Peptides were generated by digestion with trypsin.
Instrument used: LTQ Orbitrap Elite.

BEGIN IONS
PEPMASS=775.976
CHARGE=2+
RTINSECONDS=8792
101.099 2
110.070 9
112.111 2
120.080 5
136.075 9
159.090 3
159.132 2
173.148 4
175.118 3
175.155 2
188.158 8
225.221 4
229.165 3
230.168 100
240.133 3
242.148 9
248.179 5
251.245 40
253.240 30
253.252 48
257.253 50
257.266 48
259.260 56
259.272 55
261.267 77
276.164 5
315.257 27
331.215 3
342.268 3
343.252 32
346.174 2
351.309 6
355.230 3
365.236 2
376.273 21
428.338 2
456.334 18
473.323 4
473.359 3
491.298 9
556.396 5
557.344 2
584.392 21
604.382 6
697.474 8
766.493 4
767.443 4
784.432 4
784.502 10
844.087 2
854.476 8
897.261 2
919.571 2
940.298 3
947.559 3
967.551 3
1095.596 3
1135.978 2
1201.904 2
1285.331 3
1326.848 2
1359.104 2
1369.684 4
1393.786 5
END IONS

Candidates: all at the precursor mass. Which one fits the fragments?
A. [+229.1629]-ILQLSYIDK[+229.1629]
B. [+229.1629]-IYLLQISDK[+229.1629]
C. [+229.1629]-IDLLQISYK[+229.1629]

A, namely [+229.1629]-ILQLSYIDK[+229.1629].

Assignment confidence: confident
Ion assignments:
m/z 136.075: immonium Y
m/z 230.168: tag ion
m/z 315.257: a1
m/z 343.252: b1
m/z 355.230: internal LQL
m/z 376.273: y1
m/z 428.338: a2
m/z 456.334: b2
m/z 491.298: y2
m/z 556.396: a3
m/z 584.392: b3
m/z 604.382: y3
m/z 697.474: b4
m/z 766.493: b5-H2O
m/z 767.443: y4
m/z 784.502: b5
m/z 854.476: y5
m/z 919.571: a6
m/z 947.559: b6
m/z 967.551: y6